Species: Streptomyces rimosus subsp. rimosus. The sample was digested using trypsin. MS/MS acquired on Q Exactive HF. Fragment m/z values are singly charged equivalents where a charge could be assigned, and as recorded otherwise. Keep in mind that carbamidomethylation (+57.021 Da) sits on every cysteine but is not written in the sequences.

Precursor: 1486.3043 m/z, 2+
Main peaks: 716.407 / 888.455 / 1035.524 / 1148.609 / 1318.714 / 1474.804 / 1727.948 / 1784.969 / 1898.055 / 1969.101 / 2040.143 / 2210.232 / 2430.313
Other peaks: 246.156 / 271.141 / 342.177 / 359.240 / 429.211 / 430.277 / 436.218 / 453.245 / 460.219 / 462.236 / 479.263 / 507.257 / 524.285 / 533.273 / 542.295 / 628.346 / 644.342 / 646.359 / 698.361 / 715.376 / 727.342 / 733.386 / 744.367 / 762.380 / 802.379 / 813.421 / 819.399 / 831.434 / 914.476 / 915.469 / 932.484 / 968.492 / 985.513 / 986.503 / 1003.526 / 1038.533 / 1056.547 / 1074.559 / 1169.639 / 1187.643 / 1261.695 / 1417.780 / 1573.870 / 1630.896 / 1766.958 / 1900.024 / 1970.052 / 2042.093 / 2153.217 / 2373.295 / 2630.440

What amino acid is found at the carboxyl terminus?
Arginine (R)

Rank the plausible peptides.
GNVASIGYGLAAIGPGVGVGIIFGN(deam)GTQALAR
Match probability: 99%

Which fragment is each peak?
y2 at 246.16 | b3 at 271.14 | b4 at 342.18 | y3 at 359.24 | b5 at 429.21 | y4 at 430.28 | b6-H2O at 524.29 | b6 at 542.30 | y7 at 716.41 | b8-H2O at 744.37 | b8 at 762.38 | b9-NH3 at 802.38 | y8-H2O at 813.42 | b9 at 819.40 | y8 at 831.43 | y9 at 888.46 | b10-H2O at 914.48 | b10 at 932.48 | b11-H2O at 985.51 | b11-NH3 at 986.50 | b11 at 1003.53 | y10 at 1035.52 | b12-H2O at 1056.55 | b12 at 1074.56 | y11 at 1148.61 | b13-H2O at 1169.64 | b13 at 1187.64 | y12 at 1261.70 | y13 at 1318.71 | y14 at 1417.78 | y15 at 1474.80 | y16 at 1573.87 | y17 at 1630.90 | y18 at 1727.95 | y19-H2O at 1766.96 | y19 at 1784.97 | y20 at 1898.06 | y21 at 1969.10 | y22 at 2040.14 | y23 at 2153.22 | y24 at 2210.23 | y25 at 2373.30 | y26 at 2430.31 | y28 at 2630.44

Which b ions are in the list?
b3, b4, b5, b6, b8, b9, b10, b11, b12 and b13.

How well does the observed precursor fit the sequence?
Theoretical m/z 1486.3036; mass error +0.5 ppm.

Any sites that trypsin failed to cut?
Missed sites: 0.